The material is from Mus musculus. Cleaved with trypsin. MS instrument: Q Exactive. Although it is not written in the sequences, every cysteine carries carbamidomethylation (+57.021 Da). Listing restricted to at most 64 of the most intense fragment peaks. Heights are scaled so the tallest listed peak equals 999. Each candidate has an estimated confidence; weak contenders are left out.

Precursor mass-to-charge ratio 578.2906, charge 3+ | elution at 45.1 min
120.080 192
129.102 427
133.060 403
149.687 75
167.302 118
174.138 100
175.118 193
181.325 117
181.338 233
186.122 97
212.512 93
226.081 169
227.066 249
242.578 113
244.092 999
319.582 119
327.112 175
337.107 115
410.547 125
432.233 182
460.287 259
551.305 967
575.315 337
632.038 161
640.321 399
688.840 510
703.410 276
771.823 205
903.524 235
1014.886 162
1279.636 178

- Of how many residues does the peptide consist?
  The peptide is 15 residues long.

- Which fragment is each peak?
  {"y1": 175.118, "y4": 460.287, "y5": 575.315, "y6": 703.410, "y8": 903.524, "y11": 1279.636, "y11²⁺": 640.321, "y12²⁺": 688.840, "b2": 244.092, "b2-H2O": 226.081, "b2-NH3": 227.066}

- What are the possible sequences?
    DQLPSCESLKDTIAR (99%)